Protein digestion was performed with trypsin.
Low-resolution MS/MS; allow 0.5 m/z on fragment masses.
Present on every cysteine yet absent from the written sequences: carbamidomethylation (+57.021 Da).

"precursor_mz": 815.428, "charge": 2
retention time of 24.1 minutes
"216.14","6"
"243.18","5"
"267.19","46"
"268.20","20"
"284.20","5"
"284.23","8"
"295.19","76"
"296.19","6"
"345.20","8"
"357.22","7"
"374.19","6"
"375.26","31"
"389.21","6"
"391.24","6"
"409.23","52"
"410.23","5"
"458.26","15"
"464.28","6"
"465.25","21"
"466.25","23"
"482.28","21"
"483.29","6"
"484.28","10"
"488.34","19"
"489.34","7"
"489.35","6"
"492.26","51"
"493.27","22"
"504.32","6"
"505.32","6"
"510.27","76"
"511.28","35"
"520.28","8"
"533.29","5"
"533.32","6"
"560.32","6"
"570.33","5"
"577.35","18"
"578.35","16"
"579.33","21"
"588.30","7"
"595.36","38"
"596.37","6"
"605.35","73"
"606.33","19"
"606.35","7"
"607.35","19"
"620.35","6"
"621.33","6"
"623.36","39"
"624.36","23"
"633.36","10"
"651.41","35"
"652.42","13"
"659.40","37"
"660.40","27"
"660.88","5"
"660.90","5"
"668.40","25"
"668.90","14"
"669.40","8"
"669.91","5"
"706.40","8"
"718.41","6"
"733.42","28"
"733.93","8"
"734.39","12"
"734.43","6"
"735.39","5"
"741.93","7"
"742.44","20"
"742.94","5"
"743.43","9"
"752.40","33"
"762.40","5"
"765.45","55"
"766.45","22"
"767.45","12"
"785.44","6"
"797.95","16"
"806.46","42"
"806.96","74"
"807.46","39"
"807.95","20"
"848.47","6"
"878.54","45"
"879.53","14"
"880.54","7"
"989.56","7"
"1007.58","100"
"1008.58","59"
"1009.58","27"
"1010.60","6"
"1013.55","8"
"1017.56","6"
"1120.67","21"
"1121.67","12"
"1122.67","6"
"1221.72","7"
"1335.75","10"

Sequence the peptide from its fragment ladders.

A neutral mass of 1628.841 Da follows from the precursor at m/z 815.428 with charge 2+.

The y ladder begins at 19.018 (water plus a proton) and is read from the C-terminus:
y? 375.26: +356.24 = a gap, left open
y? 488.34: +113.08 = L/I
y? 651.41: +163.07 = Y
y? 765.45: +114.04 = N
y? 878.54: +113.09 = L/I
y? 1007.58: +129.04 = E
y? 1120.67: +113.09 = L/I
y? 1221.72: +101.05 = T
y? 1335.75: +114.03 = N
Last y ion to MH+: 294.10 = a gap that could be F + F, or F + M(+15.99), or M + Y, or M(+15.99) + M(+15.99)

b ladder, read from the N-terminal end, beginning with a proton (1.007):
b2 295.19: +294.18 = a gap that could be F + F, or F + M(+15.99), or M + Y, or M(+15.99) + M(+15.99)
b3 409.23: +114.04 = N
b4 510.27: +101.04 = T
b5 623.36: +113.09 = L/I
b6 752.40: +129.04 = E

Putting the steps together: {294.18}NTLELNYL{356.24}. This is not a full sequence. L stands for leucine or isoleucine, which have the same mass.

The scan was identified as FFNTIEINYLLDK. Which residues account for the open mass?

FF weighs 294.137, for the gap of 294.18.
LDK weighs 356.206, for the gap of 356.24.
The peptide's calculated mass is 1628.845 Da.

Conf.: high
Fragment matches: 267.19 is a2; 295.19 is b2; 357.22 is y3-H2O; 375.26 is y3; 391.24 is b3-H2O; 409.23 is b3; 410.23 is b3+i; 482.28 is a4; 488.34 is y4; 489.34 is y4+i; 492.26 is b4-H2O; 504.32 is y8(2+); 510.27 is b4; 511.28 is b4+i; 595.36 is a5; 605.35 is b5-H2O; 623.36 is b5; 633.36 is y5-H2O; 651.41 is y5; 652.42 is y5+i; 668.40 is y11(2+); 741.93 is y12(2+); 752.40 is b6; 765.45 is y6; 766.45 is y6+i; 806.46 is precursor-H2O(2+); 848.47 is b7-NH3; 878.54 is y7; 879.53 is y7+i; 989.56 is y8-H2O; 1007.58 is y8; 1008.58 is y8+i; 1120.67 is y9; 1121.67 is y9+i; 1221.72 is y10; 1335.75 is y11